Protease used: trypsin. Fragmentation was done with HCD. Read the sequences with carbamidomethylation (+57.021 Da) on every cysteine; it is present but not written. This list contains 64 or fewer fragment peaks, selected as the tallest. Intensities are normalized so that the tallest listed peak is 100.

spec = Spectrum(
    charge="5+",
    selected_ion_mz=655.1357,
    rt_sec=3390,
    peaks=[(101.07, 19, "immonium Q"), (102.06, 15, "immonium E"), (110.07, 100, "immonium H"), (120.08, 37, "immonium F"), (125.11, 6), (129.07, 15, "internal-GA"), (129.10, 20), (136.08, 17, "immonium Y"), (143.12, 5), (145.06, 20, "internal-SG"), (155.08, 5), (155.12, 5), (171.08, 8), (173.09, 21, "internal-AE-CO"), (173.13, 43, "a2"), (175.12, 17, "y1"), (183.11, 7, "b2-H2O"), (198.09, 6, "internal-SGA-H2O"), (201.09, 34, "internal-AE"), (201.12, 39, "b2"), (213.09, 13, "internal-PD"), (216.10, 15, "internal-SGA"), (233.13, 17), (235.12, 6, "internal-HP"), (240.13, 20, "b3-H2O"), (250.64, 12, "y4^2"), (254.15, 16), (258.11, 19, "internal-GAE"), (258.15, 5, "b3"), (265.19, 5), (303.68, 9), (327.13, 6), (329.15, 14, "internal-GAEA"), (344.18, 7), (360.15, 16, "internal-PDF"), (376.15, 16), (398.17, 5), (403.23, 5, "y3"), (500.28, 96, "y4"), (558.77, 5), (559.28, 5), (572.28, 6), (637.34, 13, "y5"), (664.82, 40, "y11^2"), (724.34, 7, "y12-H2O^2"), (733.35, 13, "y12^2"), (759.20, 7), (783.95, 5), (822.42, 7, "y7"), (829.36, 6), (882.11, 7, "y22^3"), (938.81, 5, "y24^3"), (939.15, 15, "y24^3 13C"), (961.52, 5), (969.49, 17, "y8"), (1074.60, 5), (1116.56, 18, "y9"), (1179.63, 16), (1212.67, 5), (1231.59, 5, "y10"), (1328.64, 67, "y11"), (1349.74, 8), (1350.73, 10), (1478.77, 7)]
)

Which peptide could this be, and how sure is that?
LSGAEAVNALRPFYFAVHPDFFGQHPVER
Match probability: 99%

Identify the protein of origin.
T-cell activation inhibitor, mitochondrial (TCAIM, Q8N3R3, Homo sapiens), residues 27 to 55.

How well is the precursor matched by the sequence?
Error +1.8 ppm vs. calculated m/z 655.1345.

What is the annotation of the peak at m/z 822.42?
m/z 822.42 is due to y7, that is, the last 7 residues (GQHPVER), charge 1+.

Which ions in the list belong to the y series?
y1, y3, y4, y5, y7, y8, y9, y10, y11, y12, y22 and y24.